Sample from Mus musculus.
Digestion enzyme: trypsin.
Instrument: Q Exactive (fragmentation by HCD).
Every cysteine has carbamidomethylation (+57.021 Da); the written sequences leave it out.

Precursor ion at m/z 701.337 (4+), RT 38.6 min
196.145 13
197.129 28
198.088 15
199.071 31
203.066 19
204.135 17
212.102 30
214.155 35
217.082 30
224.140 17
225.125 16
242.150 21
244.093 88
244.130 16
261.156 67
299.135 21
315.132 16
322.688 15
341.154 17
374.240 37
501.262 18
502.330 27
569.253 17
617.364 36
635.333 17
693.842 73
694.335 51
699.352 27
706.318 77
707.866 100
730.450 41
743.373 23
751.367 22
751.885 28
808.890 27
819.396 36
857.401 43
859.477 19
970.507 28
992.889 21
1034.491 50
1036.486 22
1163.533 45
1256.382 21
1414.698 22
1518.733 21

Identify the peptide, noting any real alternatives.
GDAAGDKLELSEDSPNSEQELDKIGGK (prob. 99%)

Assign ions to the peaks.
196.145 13 unassigned
197.129 28 unassigned
198.088 15 unassigned
199.071 31 int. SE-H2O
203.066 19 int. DS
204.135 17 y2
212.102 30 int. PN
214.155 35 unassigned
217.082 30 int. SE
224.140 17 unassigned
225.125 16 unassigned
242.150 21 unassigned
244.093 88 b3
244.130 16 y3-NH3
261.156 67 y3
299.135 21 b7-H2O++
315.132 16 b4
322.688 15 unassigned
341.154 17 unassigned
374.240 37 y4
501.262 18 y14+++
502.330 27 y5
569.253 17 unassigned
617.364 36 y6
635.333 17 unassigned
693.842 73 unassigned
694.335 51 unassigned
699.352 27 y13-NH3++
706.318 77 unassigned
707.866 100 y13++
730.450 41 y7
743.373 23 unassigned
751.367 22 y14++
751.885 28 unassigned
808.890 27 y15++
819.396 36 unassigned
857.401 43 b9
859.477 19 y8
970.507 28 y9-NH3
992.889 21 unassigned
1034.491 50 unassigned
1036.486 22 unassigned
1163.533 45 unassigned
1256.382 21 unassigned
1414.698 22 y13
1518.733 21 unassigned